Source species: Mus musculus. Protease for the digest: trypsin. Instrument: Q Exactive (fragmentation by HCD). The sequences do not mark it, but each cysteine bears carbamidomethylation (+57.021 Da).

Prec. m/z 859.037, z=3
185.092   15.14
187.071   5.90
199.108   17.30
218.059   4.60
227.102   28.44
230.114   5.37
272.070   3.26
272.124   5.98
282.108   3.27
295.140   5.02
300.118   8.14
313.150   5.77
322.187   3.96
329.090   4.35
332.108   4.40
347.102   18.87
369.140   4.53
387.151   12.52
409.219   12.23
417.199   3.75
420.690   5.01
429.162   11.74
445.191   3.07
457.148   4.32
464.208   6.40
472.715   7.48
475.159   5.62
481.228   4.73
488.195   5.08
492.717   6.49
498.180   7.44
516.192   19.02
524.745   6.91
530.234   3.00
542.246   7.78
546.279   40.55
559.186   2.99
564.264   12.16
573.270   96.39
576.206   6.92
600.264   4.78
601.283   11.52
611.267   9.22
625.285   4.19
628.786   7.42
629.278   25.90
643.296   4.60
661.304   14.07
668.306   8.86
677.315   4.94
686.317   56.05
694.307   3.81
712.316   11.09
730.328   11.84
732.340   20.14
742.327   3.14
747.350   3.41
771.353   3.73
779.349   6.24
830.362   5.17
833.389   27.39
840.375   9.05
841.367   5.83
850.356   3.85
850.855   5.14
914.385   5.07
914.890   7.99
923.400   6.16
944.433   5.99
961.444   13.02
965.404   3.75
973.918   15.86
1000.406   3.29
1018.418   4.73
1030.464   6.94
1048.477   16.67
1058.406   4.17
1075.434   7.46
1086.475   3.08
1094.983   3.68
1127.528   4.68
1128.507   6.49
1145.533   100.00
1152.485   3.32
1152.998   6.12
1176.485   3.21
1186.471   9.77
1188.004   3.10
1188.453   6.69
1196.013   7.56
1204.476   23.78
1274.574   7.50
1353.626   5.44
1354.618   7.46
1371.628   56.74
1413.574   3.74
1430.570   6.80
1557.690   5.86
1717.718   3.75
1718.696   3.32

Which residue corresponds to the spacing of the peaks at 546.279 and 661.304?
It works out to 115.025, which fits aspartate (D) (residue mass 115.027).

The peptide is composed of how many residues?
23 residues long.

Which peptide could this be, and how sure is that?
1) SPSDELTQCGEPEPSQTADHSFR 99%

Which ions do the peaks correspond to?
322.19 is y2; 409.22 is y3; 546.28 is y4; 661.30 is y5; 732.34 is y6; 833.39 is y7; 417.20 is y7++; 961.44 is y8; 481.23 is y8++; 1048.48 is y9; 524.75 is y9++; 1145.53 is y10; 573.27 is y10++; 1274.57 is y11; 1371.63 is y12; 686.32 is y12++; 1557.69 is y14; 779.35 is y14++; 1717.72 is y15; 923.40 is y16++; 973.92 is y17++; 1030.46 is y18++; 1094.98 is y19++; 1152.49 is y20++; 1196.01 is y21++; 185.09 is b2; 272.12 is b3; 387.15 is b4; 516.19 is b5; 629.28 is b6; 730.33 is b7; 1018.42 is b9; 1075.43 is b10; 1204.48 is b11; 1430.57 is b13; 643.30 is y5-H2O; 472.72 is y8-NH3++; 1127.53 is y10-H2O; 1128.51 is y10-NH3; 564.26 is y10-H2O++; 628.79 is y11-H2O++; 1353.63 is y12-H2O; 677.32 is y12-H2O++; 742.33 is y13-NH3++; 850.36 is y15-H2O++; 850.86 is y15-NH3++; 914.39 is y16-H2O++; 965.40 is y17-NH3++; 1086.48 is y19-NH3++; 369.14 is b4-H2O; 498.18 is b5-H2O; 611.27 is b6-H2O; 712.32 is b7-H2O; 840.38 is b8-H2O; 1000.41 is b9-H2O; 1058.41 is b10-NH3; 1186.47 is b11-H2O; 488.20 is a5; 601.28 is a6; 1176.49 is a11; 187.07 is internal GE; 199.11 is internal EP-CO; 218.06 is internal CG; 227.10 is internal EP; 230.11 is internal TQ; 282.11 is internal PSD-H2O; 295.14 is internal PSQ-H2O; 300.12 is internal PSD; 313.15 is internal PSQ; 329.09 is internal CGE-H2O; 332.11 is internal SDE; 347.10 is internal CGE; 429.16 is internal PSDE; 445.19 is internal SDEL; 475.16 is internal QCGE; 542.25 is internal PSDEL; 600.26 is internal PSQTAD; 914.89 is y16-H2O++ isotope; 1354.62 is y12-H2O isotope

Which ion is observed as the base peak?
What appears at m/z 1145.533 is y10, namely the last 10 residues (PSQTADHSFR), charge 1+.